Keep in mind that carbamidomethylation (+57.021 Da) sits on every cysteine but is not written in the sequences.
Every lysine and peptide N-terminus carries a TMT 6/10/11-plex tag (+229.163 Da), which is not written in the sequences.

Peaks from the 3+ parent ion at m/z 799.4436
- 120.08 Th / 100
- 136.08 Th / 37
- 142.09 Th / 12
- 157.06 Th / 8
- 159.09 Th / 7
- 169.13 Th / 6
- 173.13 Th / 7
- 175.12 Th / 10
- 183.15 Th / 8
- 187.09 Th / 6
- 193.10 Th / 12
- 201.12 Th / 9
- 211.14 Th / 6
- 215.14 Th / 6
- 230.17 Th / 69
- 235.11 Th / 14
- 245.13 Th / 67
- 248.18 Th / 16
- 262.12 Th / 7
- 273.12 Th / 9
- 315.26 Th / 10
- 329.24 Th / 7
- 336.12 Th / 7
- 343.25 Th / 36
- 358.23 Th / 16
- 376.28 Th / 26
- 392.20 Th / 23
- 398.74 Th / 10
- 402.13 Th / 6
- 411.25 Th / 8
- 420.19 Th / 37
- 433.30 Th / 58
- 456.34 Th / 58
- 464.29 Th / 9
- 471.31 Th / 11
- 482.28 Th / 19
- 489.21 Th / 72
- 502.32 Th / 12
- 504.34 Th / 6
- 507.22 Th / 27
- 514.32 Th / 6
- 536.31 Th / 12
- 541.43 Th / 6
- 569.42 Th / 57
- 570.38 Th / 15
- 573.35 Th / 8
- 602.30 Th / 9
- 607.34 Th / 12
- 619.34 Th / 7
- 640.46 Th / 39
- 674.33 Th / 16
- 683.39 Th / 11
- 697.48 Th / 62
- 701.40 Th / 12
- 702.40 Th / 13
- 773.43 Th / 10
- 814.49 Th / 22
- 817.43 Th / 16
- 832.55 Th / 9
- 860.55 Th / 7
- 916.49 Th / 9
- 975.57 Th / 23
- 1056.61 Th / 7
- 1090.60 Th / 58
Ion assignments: 120.08: immonium F, 230.17: intact tag, 329.24: b1, 376.28: y1, 536.31: y2, 607.34: y3, 683.39: b5-H2O, 701.40: b5, 814.49: b6, 1056.61: b8
Candidates, best first:
* VSSPTLLEALSSDFLACK (confidence 0.90)
Theoretical neutral mass: 2395.3074 Da; Share of listed intensity explained: 21%; Bonds covered: 7 of 17; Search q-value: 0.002; From protein: E3 ubiquitin-protein ligase TRIM56 (Trim56, A6J044); Residues: 5-22

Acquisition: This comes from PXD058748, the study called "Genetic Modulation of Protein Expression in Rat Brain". The biological source of the sample is Rattus norvegicus. Recorded for this sample: material: whole brain. For digestion, trypsin was used. These are HCD spectra acquired on Orbitrap Fusion.